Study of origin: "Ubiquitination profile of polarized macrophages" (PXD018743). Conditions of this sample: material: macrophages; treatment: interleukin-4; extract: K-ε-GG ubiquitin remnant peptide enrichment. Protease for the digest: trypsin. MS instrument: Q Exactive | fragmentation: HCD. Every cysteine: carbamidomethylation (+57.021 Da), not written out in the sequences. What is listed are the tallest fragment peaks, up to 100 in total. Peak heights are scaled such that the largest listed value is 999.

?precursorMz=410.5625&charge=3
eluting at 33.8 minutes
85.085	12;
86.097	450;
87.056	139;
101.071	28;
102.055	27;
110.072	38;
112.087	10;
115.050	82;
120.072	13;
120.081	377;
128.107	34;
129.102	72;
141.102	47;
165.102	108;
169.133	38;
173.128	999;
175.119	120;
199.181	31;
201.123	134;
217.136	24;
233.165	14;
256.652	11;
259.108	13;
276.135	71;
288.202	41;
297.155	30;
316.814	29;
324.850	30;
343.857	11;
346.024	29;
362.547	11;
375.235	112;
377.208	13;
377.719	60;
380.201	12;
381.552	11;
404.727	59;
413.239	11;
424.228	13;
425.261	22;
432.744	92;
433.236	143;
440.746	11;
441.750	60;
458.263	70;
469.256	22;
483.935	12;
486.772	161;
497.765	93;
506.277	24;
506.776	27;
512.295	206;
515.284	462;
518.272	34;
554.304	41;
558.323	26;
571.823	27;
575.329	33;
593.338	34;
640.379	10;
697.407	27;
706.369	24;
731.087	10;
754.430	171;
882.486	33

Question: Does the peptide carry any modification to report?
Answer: Yes, the peptide carries a diglycine remnant of ubiquitin on K5.

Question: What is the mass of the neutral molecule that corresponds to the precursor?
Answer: That works out to 1228.666 Da: (m/z − 1.00728) × 3.

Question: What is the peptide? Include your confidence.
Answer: SLFQK(gg)HSLR
Assignment confidence: very high, 99%

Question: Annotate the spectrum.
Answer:
86.10 → immonium L/I
101.07 → immonium Q
110.07 → immonium H
112.09 → immonium R-NH3
120.08 → immonium F
173.13 → a(2)
175.12 → y(1)
201.12 → b(2)
256.65 → y(4)²⁺
276.14 → int(FQ)
288.20 → y(2)
343.86 → y(7)³⁺
375.24 → y(3)
377.72 → y(5)²⁺
381.55 → y(8)³⁺
432.74 → y(6)-H2O²⁺
433.24 → y(6)-NH3²⁺
441.75 → y(6)²⁺
506.28 → y(7)-H2O²⁺
506.78 → y(7)-NH3²⁺
512.30 → y(4)
515.28 → y(7)²⁺
518.27 → int(FQK(gg))
571.82 → y(8)²⁺
754.43 → y(5)
882.49 → y(6)